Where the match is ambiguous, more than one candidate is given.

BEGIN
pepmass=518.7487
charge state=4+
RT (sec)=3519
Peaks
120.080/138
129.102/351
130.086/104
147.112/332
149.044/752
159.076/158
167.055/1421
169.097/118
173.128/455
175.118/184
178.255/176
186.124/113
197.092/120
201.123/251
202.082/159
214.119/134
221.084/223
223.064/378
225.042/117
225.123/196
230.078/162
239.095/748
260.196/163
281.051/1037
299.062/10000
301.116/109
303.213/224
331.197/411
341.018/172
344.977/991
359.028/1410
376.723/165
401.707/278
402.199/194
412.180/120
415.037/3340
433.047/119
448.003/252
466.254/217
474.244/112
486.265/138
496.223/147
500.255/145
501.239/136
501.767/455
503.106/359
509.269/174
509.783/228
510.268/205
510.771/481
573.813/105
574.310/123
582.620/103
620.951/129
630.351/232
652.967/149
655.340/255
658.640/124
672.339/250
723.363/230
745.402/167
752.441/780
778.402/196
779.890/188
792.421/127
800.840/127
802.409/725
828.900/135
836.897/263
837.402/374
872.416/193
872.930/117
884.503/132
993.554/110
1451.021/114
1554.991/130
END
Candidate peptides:
1. VNDADNTKEDSMGANHILK	0.90
Elemental formula: C84H138N26O33S; Intensity explained: 9%; Bonds covered: 6 of 18; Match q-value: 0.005; Stretches of unproven order: V1-N2, D5-M12, G13-I17
Peak annotations: 147.112: y1 | 260.196: y2 | 752.441: y7 | 376.723: y7^2 | 836.897: y15^2 | 872.416: y16^2 | 214.119: b2 | 129.102: y1-H2O | 130.086: y1-NH3 | 197.092: b2-NH3 | 186.124: a2 | 837.402: y15^2 isotope

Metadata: The sample: organism: Saccharomyces cerevisiae. Protein digestion was performed with trypsin. For these spectra the fragmentation method was HCD.